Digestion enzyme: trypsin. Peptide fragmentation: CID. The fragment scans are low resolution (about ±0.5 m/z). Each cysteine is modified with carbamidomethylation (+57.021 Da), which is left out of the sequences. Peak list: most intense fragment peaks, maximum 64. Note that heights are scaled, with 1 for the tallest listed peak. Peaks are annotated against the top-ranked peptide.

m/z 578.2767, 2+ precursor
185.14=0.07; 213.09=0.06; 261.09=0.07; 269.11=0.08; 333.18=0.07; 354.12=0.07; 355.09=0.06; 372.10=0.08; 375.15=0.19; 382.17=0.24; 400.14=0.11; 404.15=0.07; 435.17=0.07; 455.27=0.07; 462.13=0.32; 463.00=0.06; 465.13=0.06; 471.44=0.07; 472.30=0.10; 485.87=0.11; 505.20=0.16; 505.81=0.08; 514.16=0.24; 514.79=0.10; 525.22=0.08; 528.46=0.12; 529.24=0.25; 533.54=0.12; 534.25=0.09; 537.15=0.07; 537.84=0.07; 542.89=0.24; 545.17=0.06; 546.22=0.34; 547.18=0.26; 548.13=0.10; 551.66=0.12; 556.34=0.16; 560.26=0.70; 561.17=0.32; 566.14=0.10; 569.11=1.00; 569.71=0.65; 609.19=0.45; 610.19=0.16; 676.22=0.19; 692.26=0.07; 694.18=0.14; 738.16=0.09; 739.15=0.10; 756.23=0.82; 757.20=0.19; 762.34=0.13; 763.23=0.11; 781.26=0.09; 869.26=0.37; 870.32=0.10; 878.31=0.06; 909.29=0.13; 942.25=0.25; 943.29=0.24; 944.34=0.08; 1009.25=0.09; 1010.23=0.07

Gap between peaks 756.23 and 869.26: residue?
Delta = 113.03; match: leucine or isoleucine (L/I) (residue mass 113.08).

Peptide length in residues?
11 residues.

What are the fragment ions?
y(2) +NK = 261.09 | y(3) +N = 375.15 | y(4) +S = 462.13 | y(5) +F = 609.19 | y(6) +M(ox) = 756.23 | y(7) +I = 869.26 | y(7) 2+ = 435.17 | y(8) 2+ +T = 485.87 | y(9) 2+ +G = 514.16 | y(10) 2+ +G = 542.89 | b(5) = 400.14 | b(7) +M(ox)F = 694.18 | b(8) +S = 781.26 | b(4)-H2O = 269.11 | b(5)-H2O = 382.17 | b(6)-H2O = 529.24 | b(7)-H2O = 676.22 | b(9)-NH3 = 878.31 | a(5) = 372.10 | precursor-H2O 2+ = 569.11 | y(4) isotope = 463.00 | y(5) isotope = 610.19 | y(6) isotope = 757.20 | y(7) isotope = 870.32

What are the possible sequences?
* AGGTIM(ox)FSNNK (high)

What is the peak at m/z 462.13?
The peak at m/z 462.13 is y(4): the last 4 residues (SNNK), charge 1+.